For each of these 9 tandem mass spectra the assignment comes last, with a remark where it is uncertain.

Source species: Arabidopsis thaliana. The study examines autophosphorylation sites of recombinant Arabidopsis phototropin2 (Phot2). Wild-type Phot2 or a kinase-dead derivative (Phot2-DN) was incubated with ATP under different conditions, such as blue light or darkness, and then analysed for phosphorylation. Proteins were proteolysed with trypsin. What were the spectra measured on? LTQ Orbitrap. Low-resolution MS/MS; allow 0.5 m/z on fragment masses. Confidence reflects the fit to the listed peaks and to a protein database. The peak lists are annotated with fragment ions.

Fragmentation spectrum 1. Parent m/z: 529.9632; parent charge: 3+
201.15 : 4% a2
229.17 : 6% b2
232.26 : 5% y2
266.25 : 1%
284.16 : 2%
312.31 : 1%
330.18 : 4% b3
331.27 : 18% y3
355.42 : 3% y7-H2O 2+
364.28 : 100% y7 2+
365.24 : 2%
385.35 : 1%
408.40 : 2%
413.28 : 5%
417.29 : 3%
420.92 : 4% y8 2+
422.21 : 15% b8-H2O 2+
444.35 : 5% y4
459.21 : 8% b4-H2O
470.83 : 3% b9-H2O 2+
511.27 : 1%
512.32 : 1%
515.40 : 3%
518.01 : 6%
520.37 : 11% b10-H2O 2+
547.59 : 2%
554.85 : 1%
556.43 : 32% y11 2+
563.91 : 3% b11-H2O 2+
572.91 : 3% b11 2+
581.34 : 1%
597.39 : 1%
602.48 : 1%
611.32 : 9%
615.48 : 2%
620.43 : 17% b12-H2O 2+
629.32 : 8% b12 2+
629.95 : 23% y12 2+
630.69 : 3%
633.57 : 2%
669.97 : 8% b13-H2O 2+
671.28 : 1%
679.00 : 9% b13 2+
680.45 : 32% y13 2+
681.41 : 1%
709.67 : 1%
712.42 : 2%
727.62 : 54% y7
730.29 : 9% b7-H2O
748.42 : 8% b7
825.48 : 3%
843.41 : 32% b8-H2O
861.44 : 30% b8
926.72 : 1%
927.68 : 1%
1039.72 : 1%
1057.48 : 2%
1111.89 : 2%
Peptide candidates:
1. DLTFPSSIPVSLVGR 0.99
PTMs: none; Error: +0.6 ppm; Matched intensity: 87%; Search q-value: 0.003; Measured neutral mass: 1586.868 Da; Order not shown by the fragments: D1-L2, P5-S7, P9-S11, G14-R15

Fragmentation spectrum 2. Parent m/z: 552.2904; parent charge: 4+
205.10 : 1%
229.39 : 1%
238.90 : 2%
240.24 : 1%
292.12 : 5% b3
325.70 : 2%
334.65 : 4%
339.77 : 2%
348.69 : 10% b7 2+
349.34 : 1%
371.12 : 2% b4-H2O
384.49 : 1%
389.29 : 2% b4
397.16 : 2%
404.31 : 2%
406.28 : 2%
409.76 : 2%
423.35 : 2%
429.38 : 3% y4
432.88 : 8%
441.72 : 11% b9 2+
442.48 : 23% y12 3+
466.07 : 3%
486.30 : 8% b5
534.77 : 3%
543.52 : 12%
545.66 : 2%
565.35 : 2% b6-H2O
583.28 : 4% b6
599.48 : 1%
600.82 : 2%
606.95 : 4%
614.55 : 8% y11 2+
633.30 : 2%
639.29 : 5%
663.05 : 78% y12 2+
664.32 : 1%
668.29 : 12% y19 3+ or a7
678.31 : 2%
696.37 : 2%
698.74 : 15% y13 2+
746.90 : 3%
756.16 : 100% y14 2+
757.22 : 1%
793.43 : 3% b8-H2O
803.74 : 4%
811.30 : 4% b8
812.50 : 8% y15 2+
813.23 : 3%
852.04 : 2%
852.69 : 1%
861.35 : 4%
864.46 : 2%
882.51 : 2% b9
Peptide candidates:
1. GM[Oxidation]SPPPLDAPLSIIEKDPNAK 0.99
PTMs: oxidation on M2; Error: -1.2 ppm; Matched intensity: 77%; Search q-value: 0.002; Measured neutral mass: 2205.132 Da; Order not shown by the fragments: G1-S3, L11-D17, P18-K21

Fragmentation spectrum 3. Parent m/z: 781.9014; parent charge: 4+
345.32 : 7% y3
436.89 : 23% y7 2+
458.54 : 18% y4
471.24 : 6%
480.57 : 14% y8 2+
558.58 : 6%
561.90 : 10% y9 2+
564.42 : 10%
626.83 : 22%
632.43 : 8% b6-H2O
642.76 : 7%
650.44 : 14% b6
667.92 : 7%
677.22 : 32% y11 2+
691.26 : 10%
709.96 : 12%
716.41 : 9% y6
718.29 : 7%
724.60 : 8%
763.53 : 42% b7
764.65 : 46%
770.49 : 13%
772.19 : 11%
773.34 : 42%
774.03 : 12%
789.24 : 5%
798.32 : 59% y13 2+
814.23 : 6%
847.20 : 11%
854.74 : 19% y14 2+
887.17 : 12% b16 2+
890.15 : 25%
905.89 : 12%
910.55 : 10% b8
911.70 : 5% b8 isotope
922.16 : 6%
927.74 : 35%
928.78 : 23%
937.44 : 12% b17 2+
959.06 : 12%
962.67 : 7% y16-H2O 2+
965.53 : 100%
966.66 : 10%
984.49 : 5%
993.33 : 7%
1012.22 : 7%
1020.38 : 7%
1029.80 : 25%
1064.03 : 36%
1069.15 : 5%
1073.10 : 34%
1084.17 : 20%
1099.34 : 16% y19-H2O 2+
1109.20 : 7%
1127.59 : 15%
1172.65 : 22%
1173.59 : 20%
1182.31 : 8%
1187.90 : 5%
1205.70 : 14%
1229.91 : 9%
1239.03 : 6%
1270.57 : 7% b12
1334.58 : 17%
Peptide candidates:
1. LPDNPIIFASDSFLELTEYSREEILGR 0.99
PTMs: none; Error: +0.0 ppm; Matched intensity: 31%; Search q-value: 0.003; Measured neutral mass: 3123.576 Da; Order not shown by the fragments: L1-I6, A9-S12, E15-L16, L25-R27

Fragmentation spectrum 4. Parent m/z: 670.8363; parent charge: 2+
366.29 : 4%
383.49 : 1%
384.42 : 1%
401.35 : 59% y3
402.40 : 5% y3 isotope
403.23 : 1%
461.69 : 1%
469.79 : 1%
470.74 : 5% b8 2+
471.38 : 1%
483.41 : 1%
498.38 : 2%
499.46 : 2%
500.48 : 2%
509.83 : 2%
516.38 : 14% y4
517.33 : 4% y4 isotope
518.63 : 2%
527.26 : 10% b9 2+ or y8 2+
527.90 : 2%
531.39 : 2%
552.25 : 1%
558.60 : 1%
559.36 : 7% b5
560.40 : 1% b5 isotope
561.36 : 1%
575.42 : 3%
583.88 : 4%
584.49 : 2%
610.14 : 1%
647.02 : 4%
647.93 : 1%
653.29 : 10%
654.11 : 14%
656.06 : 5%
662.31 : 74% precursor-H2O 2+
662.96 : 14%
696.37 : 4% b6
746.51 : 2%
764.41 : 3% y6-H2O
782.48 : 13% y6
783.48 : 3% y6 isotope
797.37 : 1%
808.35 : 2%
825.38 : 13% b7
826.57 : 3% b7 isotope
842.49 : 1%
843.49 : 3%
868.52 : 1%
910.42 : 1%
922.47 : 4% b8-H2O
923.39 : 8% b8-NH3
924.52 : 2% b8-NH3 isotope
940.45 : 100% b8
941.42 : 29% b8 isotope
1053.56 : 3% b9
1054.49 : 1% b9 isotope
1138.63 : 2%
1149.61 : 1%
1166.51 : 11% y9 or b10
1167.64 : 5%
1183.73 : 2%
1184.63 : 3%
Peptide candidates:
1. SSNNRHEDLLR 0.99
PTMs: none; Error: -0.9 ppm; Matched intensity: 77%; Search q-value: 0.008; Measured neutral mass: 1339.658 Da; Order not shown by the fragments: S1-R5, L10-R11

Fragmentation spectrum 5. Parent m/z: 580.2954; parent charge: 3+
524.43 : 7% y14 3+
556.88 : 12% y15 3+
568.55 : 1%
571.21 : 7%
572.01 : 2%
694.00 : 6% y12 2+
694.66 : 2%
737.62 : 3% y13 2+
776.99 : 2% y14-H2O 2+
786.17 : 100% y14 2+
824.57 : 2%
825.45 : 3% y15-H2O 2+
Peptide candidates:
1. APPSPLNDAESLSERR 0.60
2. something else 0.40
Measured neutral mass: 1737.864 Da

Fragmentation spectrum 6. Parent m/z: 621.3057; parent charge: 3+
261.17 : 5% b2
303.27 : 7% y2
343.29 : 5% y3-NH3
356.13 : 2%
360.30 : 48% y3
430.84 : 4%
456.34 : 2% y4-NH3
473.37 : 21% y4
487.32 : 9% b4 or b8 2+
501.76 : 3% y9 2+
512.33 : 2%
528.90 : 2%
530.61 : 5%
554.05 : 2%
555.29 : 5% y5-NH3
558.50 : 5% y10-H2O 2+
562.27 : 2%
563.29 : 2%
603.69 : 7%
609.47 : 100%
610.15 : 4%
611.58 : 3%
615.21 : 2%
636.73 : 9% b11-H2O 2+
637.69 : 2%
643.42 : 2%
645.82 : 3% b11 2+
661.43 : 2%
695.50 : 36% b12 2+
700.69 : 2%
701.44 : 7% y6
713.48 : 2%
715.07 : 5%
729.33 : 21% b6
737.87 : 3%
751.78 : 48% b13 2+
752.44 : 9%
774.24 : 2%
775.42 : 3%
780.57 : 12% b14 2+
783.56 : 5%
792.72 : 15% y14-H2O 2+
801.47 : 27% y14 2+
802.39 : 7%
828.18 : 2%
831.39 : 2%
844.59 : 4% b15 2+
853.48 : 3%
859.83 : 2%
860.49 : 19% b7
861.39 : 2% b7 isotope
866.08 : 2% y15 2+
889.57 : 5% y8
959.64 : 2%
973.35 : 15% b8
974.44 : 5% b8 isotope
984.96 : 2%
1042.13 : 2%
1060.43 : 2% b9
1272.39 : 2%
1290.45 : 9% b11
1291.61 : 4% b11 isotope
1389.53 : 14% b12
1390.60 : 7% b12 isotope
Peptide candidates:
1. MEPEELMLSTEVIGQR 0.99
PTMs: none; Error: -0.5 ppm; Matched intensity: 66%; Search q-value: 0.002; Measured neutral mass: 1860.895 Da; Order not shown by the fragments: P3-L6

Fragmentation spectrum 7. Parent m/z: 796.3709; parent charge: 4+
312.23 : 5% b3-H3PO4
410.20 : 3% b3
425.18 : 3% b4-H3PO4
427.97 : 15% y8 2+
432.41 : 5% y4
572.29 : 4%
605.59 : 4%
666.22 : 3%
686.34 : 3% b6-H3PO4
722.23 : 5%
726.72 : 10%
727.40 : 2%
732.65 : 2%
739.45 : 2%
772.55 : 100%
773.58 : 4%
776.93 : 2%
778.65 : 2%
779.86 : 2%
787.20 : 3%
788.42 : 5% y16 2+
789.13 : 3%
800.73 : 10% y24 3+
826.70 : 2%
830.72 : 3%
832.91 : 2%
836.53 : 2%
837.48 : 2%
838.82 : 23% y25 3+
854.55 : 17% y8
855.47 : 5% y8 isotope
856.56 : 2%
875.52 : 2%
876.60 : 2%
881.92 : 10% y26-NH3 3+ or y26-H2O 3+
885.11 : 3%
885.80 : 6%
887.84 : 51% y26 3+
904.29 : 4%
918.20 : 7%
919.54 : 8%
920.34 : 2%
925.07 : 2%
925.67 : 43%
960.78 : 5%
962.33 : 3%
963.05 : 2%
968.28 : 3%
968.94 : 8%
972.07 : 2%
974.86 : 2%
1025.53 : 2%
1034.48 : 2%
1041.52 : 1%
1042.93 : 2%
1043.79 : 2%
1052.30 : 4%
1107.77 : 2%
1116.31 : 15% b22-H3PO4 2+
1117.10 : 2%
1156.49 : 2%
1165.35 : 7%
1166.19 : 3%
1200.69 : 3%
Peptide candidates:
1. S[Phospho]LEIFNPSSGKETHGSTSSSSKPPLDGNNK 0.95
PTMs: phosphorylation on S1; Error: -0.6 ppm; Matched intensity: 37%; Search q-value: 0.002; Measured neutral mass: 3181.454 Da; Order not shown by the fragments: S1-E3, P7-H14, G15-K22, P23-D26, G27-K30

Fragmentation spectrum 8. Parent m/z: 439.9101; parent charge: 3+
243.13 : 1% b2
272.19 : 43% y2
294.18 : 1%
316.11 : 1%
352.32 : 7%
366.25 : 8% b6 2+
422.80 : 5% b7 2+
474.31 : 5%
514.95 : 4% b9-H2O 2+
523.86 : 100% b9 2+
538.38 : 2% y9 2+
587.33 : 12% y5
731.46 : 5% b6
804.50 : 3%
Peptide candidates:
1. IEKNFVISDPR 0.90
PTMs: none; Error: -0.3 ppm; Matched intensity: 91%; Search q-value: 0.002; Measured neutral mass: 1316.708 Da; Order not shown by the fragments: I1-E2, K3-V6, S8-D9, P10-R11

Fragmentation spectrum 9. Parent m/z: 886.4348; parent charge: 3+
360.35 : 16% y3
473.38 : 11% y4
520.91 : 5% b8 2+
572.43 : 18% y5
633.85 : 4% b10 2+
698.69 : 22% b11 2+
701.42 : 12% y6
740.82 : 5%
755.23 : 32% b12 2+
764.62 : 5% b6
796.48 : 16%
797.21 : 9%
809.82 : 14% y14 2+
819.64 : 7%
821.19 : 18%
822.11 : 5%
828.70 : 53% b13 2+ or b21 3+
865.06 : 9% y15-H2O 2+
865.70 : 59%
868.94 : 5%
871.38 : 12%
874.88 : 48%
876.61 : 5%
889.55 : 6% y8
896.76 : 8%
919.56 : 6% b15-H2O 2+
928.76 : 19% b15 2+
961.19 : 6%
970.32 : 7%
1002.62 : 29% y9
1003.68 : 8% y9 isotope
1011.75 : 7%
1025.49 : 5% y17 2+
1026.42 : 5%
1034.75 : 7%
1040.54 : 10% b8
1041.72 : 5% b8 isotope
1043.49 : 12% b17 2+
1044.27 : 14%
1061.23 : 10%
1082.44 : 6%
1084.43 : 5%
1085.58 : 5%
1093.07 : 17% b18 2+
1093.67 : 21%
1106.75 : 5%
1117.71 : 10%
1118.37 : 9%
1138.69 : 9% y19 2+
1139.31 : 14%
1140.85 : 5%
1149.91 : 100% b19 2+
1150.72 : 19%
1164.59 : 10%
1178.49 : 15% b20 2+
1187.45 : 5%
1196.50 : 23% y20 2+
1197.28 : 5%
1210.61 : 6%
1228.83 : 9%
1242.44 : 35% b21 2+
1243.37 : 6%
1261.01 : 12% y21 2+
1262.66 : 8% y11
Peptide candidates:
1. HEDLLRM[Oxidation]EPEELM[Oxidation]LSTEVIGQR 0.99
PTMs: oxidation on M7 and oxidation on M13; Error: -0.4 ppm; Matched intensity: 57%; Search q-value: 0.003; Measured neutral mass: 2656.283 Da; Order not shown by the fragments: M7-E8, P9-E10